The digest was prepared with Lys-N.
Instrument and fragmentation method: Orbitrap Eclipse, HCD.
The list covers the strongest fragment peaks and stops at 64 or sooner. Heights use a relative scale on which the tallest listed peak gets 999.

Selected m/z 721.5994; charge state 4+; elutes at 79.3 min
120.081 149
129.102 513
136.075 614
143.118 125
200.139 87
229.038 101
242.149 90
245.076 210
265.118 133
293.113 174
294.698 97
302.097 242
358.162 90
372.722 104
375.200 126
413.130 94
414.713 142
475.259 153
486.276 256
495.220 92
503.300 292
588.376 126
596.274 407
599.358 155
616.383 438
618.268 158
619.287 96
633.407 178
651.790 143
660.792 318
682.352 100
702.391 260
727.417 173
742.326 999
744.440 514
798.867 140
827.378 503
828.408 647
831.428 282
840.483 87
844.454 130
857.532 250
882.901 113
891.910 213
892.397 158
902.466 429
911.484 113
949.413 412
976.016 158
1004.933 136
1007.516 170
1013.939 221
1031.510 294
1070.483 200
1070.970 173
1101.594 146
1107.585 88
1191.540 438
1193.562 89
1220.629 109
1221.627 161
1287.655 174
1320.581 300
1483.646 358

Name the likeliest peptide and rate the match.
KIFNIQLEDEGIYEC[Carbamidomethyl]EAENIRGKD, 99%

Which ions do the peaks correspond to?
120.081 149 imm F
129.102 513 unassigned
136.075 614 imm Y
143.118 125 unassigned
200.139 87 unassigned
229.038 101 unassigned
242.149 90 internal-IQ
245.076 210 internal-ED
265.118 133 internal-YE-CO
293.113 174 internal-YE
294.698 97 unassigned
302.097 242 internal-DEG
358.162 90 internal-LED
372.722 104 b6(2+)
375.200 126 internal-IFN
413.130 94 unassigned
414.713 142 unassigned
475.259 153 y4
486.276 256 b4-NH3
495.220 92 y12(3+)
503.300 292 b4
588.376 126 unassigned
596.274 407 y10(2+)
599.358 155 b5-NH3
616.383 438 b5
618.268 158 unassigned
619.287 96 unassigned
633.407 178 unassigned
651.790 143 y11-H2O(2+)
660.792 318 y11(2+)
682.352 100 unassigned
702.391 260 y6
727.417 173 b6-NH3
742.326 999 y12(2+)
744.440 514 b6
798.867 140 y13(2+)
827.378 503 y14(2+)
828.408 647 unassigned
831.428 282 y7
840.483 87 unassigned
844.454 130 unassigned
857.532 250 b7
882.901 113 y15-H2O(2+)
891.910 213 y15(2+)
892.397 158 unassigned
902.466 429 y8
911.484 113 unassigned
949.413 412 y16(2+)
976.016 158 unassigned
1004.933 136 y17-H2O(2+)
1007.516 170 unassigned
1013.939 221 y17(2+)
1031.510 294 y9
1070.483 200 y18(2+)
1070.970 173 unassigned
1101.594 146 b9
1107.585 88 unassigned
1191.540 438 y10
1193.562 89 unassigned
1220.629 109 unassigned
1221.627 161 unassigned
1287.655 174 b11
1320.581 300 y11
1483.646 358 y12

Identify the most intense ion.
The ion y12(2+) gives the peak at m/z 742.326; it corresponds to the last 12 residues (YECEAENIRGKD), charge 2+.